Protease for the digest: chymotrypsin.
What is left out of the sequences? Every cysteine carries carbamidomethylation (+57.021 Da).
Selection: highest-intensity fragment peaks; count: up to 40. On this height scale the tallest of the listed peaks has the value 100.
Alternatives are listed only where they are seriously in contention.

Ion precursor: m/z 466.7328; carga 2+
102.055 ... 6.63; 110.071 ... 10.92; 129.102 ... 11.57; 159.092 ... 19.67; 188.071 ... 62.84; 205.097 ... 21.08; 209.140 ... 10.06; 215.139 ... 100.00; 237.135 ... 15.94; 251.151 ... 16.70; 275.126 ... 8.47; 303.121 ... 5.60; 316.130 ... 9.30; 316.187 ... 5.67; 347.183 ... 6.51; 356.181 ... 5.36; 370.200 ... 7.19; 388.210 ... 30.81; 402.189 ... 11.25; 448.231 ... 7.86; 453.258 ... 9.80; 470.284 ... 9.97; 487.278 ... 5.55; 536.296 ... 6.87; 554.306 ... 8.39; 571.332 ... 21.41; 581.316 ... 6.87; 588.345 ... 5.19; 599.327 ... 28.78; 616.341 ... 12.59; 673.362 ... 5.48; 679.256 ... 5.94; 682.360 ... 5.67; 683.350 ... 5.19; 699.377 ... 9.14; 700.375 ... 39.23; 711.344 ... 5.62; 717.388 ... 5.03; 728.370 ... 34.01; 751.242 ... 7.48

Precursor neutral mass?
Multiplying (m/z − 1.00728) by 2 gives a neutral mass of 931.451 Da.

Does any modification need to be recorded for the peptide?
No, none.

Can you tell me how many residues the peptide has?
7 residues in total.

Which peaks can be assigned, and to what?
* 205.10 = y1 +W
* 470.28 = b4
* 599.33 = b5 +E
* 728.37 = b6 +E
* 316.13 = y2-H2O
* 453.26 = b4-NH3
* 581.32 = b5-H2O
* 711.34 = b6-NH3
* 356.18 = b6-NH3++
* 571.33 = a5
* 700.38 = a6
* 102.06 = imm E
* 159.09 = imm W

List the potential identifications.
1. KRANEEW, good

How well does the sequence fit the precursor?
Against the calculated m/z of 466.7329, the error is -0.1 ppm.

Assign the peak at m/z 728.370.
At m/z 728.370 the ion is b6, which denotes the first 6 residues (KRANEE), charge 1+.

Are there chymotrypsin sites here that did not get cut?
No site was missed.